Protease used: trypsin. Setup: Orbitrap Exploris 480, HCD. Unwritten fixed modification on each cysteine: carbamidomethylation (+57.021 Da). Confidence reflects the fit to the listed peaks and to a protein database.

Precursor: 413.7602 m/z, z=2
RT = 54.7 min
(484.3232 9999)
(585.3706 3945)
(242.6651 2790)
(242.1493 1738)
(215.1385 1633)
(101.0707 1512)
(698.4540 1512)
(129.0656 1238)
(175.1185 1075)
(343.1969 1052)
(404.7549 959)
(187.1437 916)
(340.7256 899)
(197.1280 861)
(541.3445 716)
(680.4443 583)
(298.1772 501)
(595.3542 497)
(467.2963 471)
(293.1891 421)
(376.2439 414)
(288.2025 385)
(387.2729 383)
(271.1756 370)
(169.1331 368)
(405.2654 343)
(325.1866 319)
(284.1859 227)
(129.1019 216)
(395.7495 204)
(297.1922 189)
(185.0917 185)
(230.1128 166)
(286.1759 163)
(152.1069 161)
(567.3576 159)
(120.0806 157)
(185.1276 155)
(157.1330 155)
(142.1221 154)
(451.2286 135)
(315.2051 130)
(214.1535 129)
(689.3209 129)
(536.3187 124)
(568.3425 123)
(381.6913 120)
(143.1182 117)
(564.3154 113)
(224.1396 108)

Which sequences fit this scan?
GALTPVLR
Chance of being right: 99%

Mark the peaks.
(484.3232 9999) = y4
(585.3706 3945) = y5
(242.6651 2790) = y4 2+
(242.1493 1738) = b3
(215.1385 1633) = internal LT
(101.0707 1512) = a2
(698.4540 1512) = y6
(129.0656 1238) = b2
(175.1185 1075) = y1
(343.1969 1052) = b4
(404.7549 959) = prec-H2O 2+
(187.1437 916) = internal LT-CO
(340.7256 899) = y6-H2O 2+
(197.1280 861) = internal PV
(541.3445 716) = unknown
(680.4443 583) = y6-H2O
(298.1772 501) = internal TPV
(595.3542 497) = unknown
(467.2963 471) = y4-NH3
(293.1891 421) = y5 2+
(376.2439 414) = y7-H2O 2+
(288.2025 385) = y2
(387.2729 383) = y3
(271.1756 370) = y2-NH3
(169.1331 368) = internal PV-CO
(405.2654 343) = unknown
(325.1866 319) = b4-H2O
(284.1859 227) = y5-H2O 2+
(129.1019 216) = unknown
(395.7495 204) = unknown
(297.1922 189) = unknown
(185.0917 185) = unknown
(230.1128 166) = unknown
(286.1759 163) = internal ALT
(152.1069 161) = unknown
(567.3576 159) = y5-H2O
(120.0806 157) = unknown
(185.1276 155) = internal AL
(157.1330 155) = internal AL-CO
(142.1221 154) = unknown
(451.2286 135) = unknown
(315.2051 130) = unknown
(214.1535 129) = a3
(689.3209 129) = unknown
(536.3187 124) = unknown
(568.3425 123) = y5-NH3
(381.6913 120) = unknown
(143.1182 117) = unknown
(564.3154 113) = unknown
(224.1396 108) = b3-H2O

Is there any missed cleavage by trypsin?
Missed sites: 0.